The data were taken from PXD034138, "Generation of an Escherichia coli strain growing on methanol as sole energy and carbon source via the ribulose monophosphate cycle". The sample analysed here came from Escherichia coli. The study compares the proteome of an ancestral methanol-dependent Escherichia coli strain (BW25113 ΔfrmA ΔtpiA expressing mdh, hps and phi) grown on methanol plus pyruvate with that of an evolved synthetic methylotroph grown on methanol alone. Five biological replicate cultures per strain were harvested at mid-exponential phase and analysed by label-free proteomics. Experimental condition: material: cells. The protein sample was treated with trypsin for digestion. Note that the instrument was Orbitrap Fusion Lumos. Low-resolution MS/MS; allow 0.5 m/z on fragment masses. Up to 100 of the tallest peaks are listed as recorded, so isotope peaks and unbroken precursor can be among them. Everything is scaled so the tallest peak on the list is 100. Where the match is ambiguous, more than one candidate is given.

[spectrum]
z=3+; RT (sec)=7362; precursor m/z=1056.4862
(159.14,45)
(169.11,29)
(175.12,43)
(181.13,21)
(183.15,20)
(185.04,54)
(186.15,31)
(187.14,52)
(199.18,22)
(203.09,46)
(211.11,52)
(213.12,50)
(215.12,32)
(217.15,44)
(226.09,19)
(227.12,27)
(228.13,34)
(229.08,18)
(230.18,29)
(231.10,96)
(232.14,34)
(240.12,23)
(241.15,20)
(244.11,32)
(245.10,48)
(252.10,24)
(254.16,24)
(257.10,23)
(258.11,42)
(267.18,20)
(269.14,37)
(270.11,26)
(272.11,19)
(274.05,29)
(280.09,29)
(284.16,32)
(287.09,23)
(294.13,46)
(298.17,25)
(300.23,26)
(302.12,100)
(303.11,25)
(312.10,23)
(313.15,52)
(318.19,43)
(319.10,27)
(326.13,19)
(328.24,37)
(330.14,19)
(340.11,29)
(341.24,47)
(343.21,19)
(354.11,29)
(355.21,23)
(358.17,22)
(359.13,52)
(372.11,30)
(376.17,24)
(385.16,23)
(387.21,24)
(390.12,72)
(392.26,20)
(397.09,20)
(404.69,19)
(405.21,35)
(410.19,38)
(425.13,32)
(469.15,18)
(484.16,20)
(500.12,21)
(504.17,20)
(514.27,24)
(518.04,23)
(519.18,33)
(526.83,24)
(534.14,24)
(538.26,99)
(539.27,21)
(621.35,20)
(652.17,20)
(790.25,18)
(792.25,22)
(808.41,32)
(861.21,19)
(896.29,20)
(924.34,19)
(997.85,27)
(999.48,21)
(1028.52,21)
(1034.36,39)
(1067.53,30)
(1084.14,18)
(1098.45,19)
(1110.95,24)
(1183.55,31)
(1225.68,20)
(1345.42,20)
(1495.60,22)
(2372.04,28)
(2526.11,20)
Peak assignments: 159.14 (imm. W) | 175.12 (y1) | 203.09 (a2) | 213.12 (b2-H2O) | 215.12 (y2-NH3) | 231.10 (b2) | 232.14 (y2) | 244.11 (b5++) | 274.05 (a3) | 284.16 (b3-H2O) | 302.12 (b3) | 340.11 (y5++) | 359.13 (b4) | 404.69 (y6++) | 469.15 (b5-H2O) | 526.83 (y8++) | 808.41 (y6) | 1183.55 (y18++)
Proposed sequence: DDAGQTLTTDWVQWNRLDEDEQYRGR - strong, 90%
Molecular formula: C134H199N41O49 | Calculated mass: 3166.4340 Da | Explained intensity: 24% | Cleavages seen: 10 of 25 | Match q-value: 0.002 | Taxon: Escherichia coli | Stretches of unproven order: T6-T8, T9-D18, E19-D20, Q22-R24